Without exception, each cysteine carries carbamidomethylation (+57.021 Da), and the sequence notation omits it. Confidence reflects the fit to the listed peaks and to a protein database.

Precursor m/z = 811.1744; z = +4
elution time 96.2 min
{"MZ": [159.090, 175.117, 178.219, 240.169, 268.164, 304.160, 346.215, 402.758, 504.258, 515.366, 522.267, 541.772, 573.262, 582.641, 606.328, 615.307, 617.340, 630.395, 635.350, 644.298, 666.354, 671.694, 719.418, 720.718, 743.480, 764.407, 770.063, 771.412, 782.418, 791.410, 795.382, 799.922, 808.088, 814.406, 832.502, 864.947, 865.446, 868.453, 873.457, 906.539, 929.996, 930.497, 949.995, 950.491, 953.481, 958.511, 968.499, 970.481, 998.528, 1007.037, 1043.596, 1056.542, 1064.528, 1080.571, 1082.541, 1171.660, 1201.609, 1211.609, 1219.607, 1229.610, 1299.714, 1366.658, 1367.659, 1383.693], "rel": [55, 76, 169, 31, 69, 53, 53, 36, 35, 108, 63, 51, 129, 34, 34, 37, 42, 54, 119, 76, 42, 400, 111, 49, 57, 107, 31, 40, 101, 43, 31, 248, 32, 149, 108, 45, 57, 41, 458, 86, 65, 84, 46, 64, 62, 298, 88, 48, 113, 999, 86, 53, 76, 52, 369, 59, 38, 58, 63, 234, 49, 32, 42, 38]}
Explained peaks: 175.117 [y1 +R]; 515.366 [y4 +VIK]; 630.395 [y5 +D]; 743.480 [y6 +L]; 906.539 [y7 +Y]; 1043.596 [y8 +H]; 1171.660 [y9 +Q]; 1299.714 [y10 +Q]; 771.412 [y12^2 +NQ]; 799.922 [y13^2 +G]; 873.457 [y14^2 +F]; 582.641 [y14^3]; 929.996 [y15^2 +I]; 958.511 [y16^2 +G]; 1007.037 [y17^2 +P]; 671.694 [y17^3]; 1080.571 [y18^2 +F]; 720.718 [y18^3]; 522.267 [b5]; 635.350 [b6 +I]; 782.418 [b7 +F]; 968.499 [b8 +W]; 1082.541 [b9 +N]; 541.772 [b9^2]; 1229.610 [b10 +F]; 615.307 [b10^2]; 1383.693 [b12 +PG]; 791.410 [y13-NH3^2]; 864.947 [y14-NH3^2]; 949.995 [y16-NH3^2]; 998.528 [y17-NH3^2]; 504.258 [b5-H2O]; 617.340 [b6-H2O]; 764.407 [b7-H2O]; 950.491 [b8-H2O]; 1064.528 [b9-H2O]; 1211.609 [b10-H2O]; 1366.658 [b12-NH3]; 1201.609 [a10]; 268.164 [int. PGI]; 159.090 [imm W]; 865.446 [y14-NH3^2 M+1]; 930.497 [y15^2 M+1]; 1367.659 [b12-NH3 M+1]
First choice: EAALHIFWNFPGIFGNQQQHYLDVIKR (confidence 99%)
Modified residues: none; Theoretical neutral mass: 3240.6621 Da; Precursor error: +2.0 ppm; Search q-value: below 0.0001; Taxon: Homo sapiens; Residues the ladder does not order: E1-H5, N16-Q17, V24-K26

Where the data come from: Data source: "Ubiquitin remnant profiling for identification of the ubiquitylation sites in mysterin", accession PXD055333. The sample originates from Homo sapiens. Recorded for this sample: strain: HEK293T; material: cells; genotype: mysterin RING finger and RZ finger mutant (H4014N/H4509A) overexpression; extract: K-ε-GG ubiquitin remnant peptide enrichment. Cleavage enzyme: trypsin. The spectra come from Orbitrap Fusion Lumos, and fragmentation was by HCD.